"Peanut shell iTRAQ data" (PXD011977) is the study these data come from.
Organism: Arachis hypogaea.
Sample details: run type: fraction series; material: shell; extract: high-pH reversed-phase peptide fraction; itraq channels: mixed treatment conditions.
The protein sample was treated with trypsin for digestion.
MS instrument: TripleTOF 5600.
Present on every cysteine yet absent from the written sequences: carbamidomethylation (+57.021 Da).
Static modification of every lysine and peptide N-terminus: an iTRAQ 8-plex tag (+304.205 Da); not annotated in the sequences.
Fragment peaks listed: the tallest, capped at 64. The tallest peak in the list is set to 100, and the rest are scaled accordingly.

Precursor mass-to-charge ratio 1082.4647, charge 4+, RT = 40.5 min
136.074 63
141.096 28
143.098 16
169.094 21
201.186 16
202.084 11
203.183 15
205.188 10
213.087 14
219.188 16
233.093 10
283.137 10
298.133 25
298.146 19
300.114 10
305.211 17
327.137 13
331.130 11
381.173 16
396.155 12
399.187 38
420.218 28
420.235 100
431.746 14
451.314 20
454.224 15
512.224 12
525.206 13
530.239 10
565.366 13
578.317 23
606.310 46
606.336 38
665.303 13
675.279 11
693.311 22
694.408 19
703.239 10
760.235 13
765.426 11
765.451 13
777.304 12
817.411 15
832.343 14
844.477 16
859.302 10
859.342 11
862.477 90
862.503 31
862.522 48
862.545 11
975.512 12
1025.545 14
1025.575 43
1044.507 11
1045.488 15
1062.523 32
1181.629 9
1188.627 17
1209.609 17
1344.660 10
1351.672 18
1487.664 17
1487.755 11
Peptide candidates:
1. DWPNTGSFYDTPDSGGECGVPAETMYYYPAENK: 90%
Elemental formula: C178[13C]14H272N44[15N]2O64S2
Precursor mass error: -23.1 ppm
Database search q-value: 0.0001
Peak labels: 451.31 [y1+], 565.37 [y2+], 694.41 [y3+], 765.45 [y4+], 862.50 [y5+], 431.75 [y5++], 1025.55 [y6+], 1188.63 [y7+], 1351.67 [y8+], 420.24 [b1+], 606.31 [b2+], 817.41 [b4+], 1062.52 [b7+], 1487.66 [b10+], 844.48 [y5-H2O+], 1044.51 [b7-H2O+], 1045.49 [b7-NH3+], 578.32 [a2+], 396.16 [internal-TMY], 399.19 [internal-PAET], 136.07 [imm Y], 305.21 [cleaved tag]